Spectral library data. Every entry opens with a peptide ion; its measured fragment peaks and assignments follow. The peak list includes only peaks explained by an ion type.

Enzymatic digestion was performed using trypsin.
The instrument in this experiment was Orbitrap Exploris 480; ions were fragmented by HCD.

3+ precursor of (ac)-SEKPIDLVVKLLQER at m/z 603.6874
(597.683, 100%) "precursor-H2O+++"
(175.119, 91%) "y(1)"
(658.388, 70%) "y(5)"
(885.552, 63%) "y(7)"
(517.659, 61%) "y(13)+++"
(576.342, 56%) "b(10)++"
(545.306, 46%) "y(4)"
(825.432, 46%) "b(7)"
(443.279, 30%) "y(7)++"
(492.814, 29%) "y(8)++"
(775.988, 28%) "y(13)++"
(326.171, 27%) "PID internal"
(817.969, 27%) "b(14)++"
(632.876, 26%) "b(11)++"
(561.007, 24%) "y(14)+++ isotope"
(984.617, 22%) "y(8)"
(753.452, 19%) "b(13)++"
(560.675, 18%) "y(14)+++"
(689.926, 13%) "b(12)++ isotope"
(689.424, 12%) "b(12)++"
(432.217, 11%) "y(3)"
Match confidence: 99%

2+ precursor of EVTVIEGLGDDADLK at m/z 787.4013
(201.123, 100%) "a(2)"
(903.441, 97%) "y(9)"
(1032.484, 89%) "y(10)"
(1145.568, 88%) "y(11)"
(312.155, 82%) "b(3)-H2O"
(411.224, 69%) "b(4)-H2O"
(733.335, 56%) "y(7)"
(330.166, 50%) "b(3)"
(229.118, 40%) "b(2)"
(1014.473, 26%) "y(10)-H2O"
(561.288, 25%) "y(5)"
(260.197, 23%) "y(2)"
(1345.688, 22%) "y(13)"
(429.236, 22%) "b(4)"
(446.260, 22%) "y(4)"
(846.422, 20%) "y(8)"
(1244.642, 19%) "y(12)"
(211.108, 16%) "b(2)-H2O"
(243.134, 15%) "IE internal"
(147.113, 15%) "y(1)"
(375.226, 13%) "y(3)"
(129.102, 10%) "y(1)-H2O"
(185.165, 10%) "VI-CO internal"
(401.238, 10%) "a(4)"
(676.308, 9%) "y(6)"
(524.311, 8%) "b(5)-H2O"
(213.160, 7%) "VI internal"
(314.210, 7%) "TVI internal"
(300.156, 7%) "IEG internal"
(542.319, 6%) "b(5)"
(215.139, 6%) "IE-CO internal"
Match confidence: 99%

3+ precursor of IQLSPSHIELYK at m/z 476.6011
(493.769, 100%) "y(8)++"
(242.150, 90%) "b(2)"
(136.076, 78%) "Imm-Y"
(147.113, 77%) "y(1)"
(129.102, 62%) "y(1)-H2O"
(986.537, 62%) "y(8)"
(649.349, 53%) "y(11)-NH3++"
(130.086, 53%) "y(1)-NH3"
(537.282, 52%) "y(9)++"
(214.154, 50%) "a(2)"
(225.123, 46%) "b(2)-NH3"
(310.177, 45%) "y(2)"
(401.727, 45%) "y(6)++"
(665.390, 39%) "y(5)"
(552.302, 39%) "y(4)"
(173.129, 35%) "LS-CO internal"
(889.481, 34%) "y(7)"
(1073.561, 34%) "y(9)"
(988.522, 30%) "b(9)-NH3"
(802.452, 29%) "y(6)"
(201.124, 28%) "LS internal"
(157.098, 26%) "SP-CO internal"
(564.278, 25%) "PSHIE internal"
(677.364, 24%) "PSHIEL internal"
(445.244, 24%) "y(7)++"
(423.260, 23%) "y(3)"
(648.854, 22%) "y(11)-H2O++"
(185.092, 16%) "SP internal"
(746.380, 15%) "b(7)-NH3"
(322.151, 15%) "PSH internal"
(224.140, 13%) "b(2)-H2O"
(329.185, 12%) "QLS internal"
(311.174, 11%) "QLS-H2O internal"
(225.099, 10%) "SH internal"
(292.166, 10%) "y(2)-H2O"
Match confidence: 99%

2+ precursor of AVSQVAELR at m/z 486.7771
(143.118, 100%) "a(2)"
(802.442, 99%) "y(7)"
(587.351, 58%) "y(5)"
(171.113, 39%) "b(2)"
(216.098, 33%) "SQ internal"
(288.203, 25%) "y(2)"
(715.409, 16%) "y(6)"
(175.119, 12%) "y(1)"
(698.383, 12%) "y(6)-NH3"
(417.246, 8%) "y(3)"
(315.166, 7%) "VSQ internal"
(349.203, 6%) "y(6)-H2O++"
(785.416, 5%) "y(7)-NH3"
(784.431, 5%) "y(7)-H2O"
(386.202, 4%) "b(4)"
(258.144, 4%) "b(3)"
(271.176, 4%) "y(2)-NH3"
(201.086, 4%) "AE internal"
(198.088, 3%) "SQ-H2O internal"
(368.194, 3%) "b(4)-H2O"
(158.093, 3%) "y(1)-NH3"
(471.260, 3%) "y(4)-NH3"
(300.156, 2%) "VAE internal"
(393.213, 2%) "y(7)-NH3++"
(187.108, 2%) "VS internal"
(200.139, 2%) "QV-CO internal"
(901.502, 2%) "y(8)"
(188.104, 1%) "SQ-CO internal"
(240.135, 1%) "b(3)-H2O"
(297.156, 1%) "VSQ-H2O internal"
(358.206, 1%) "y(6)++"
(228.135, 1%) "QV internal"
Match confidence: 99%